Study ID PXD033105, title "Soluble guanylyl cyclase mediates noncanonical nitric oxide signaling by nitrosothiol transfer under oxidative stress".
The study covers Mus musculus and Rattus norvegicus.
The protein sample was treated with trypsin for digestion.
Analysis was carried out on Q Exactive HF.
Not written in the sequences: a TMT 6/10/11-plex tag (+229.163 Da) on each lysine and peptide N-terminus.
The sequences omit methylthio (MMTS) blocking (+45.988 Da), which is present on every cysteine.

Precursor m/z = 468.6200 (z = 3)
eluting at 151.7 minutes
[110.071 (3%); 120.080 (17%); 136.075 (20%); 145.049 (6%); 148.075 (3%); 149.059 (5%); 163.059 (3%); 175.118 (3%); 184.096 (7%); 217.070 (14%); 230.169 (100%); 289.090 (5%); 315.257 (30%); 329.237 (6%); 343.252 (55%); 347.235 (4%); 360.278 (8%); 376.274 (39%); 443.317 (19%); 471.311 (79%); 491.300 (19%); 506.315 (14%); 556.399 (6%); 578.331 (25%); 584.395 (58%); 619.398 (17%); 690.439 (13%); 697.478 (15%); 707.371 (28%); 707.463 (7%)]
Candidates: {"LQLLESDK": "high, 99%"}
Modifications: only the fixed ones; Precursor error: -4.0 ppm; Intensity explained: 75%; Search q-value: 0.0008; Protein match: Poly [ADP-ribose] polymerase 1 (Parp1, P27008); Residues: 572-579; Protein's organism: Rattus norvegicus; Order not shown by the fragments: none
Ions assigned: 230.169 cleaved tag | 315.257 a1 | 343.252 b1 | 376.274 y1 | 443.317 a2 | 471.311 b2 | 491.300 y2 | 556.399 a3 | 578.331 y3 | 584.395 b3 | 697.478 b4 | 707.371 y4